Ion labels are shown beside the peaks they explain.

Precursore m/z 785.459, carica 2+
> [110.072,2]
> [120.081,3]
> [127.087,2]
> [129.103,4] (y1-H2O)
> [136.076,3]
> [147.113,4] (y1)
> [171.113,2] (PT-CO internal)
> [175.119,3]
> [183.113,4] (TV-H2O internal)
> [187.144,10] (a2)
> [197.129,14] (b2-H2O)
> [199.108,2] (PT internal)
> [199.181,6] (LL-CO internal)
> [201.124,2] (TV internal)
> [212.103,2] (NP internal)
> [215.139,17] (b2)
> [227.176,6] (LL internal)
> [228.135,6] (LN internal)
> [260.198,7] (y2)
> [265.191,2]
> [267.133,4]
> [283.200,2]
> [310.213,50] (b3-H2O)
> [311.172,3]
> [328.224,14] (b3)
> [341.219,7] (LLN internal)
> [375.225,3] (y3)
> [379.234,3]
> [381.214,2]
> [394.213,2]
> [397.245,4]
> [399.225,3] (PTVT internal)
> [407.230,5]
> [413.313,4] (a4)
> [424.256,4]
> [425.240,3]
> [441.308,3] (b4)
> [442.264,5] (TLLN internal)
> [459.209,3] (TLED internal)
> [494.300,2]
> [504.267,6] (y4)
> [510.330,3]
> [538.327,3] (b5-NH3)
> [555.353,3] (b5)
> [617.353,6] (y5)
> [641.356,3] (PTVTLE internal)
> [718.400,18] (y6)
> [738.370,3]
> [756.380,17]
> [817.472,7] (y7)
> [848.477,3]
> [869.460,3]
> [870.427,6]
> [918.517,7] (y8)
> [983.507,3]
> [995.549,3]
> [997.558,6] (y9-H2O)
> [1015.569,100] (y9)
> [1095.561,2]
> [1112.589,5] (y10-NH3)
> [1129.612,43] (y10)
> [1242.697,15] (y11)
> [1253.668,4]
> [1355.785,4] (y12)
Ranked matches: {"LTLLNPTVTLEDIK": "very high, 99%"}
PTMs: none | Formula: C71H124N16O23 | Theoretical neutral mass: 1568.9025 Da | Bond coverage: 12 of 13 | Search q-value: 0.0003

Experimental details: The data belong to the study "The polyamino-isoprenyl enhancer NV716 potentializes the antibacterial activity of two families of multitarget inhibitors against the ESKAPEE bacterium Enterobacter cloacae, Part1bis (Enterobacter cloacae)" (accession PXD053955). Material from Enterobacter cloacae was analysed. Experimental condition: strain: ATCC 23355; material: cell lysate; extract: streptavidin enrichment of click-labelled proteins. Protein digestion was performed with trypsin. Instrument: Q Exactive Plus. The software merged each recognised isotope cluster into one peak at charge 1.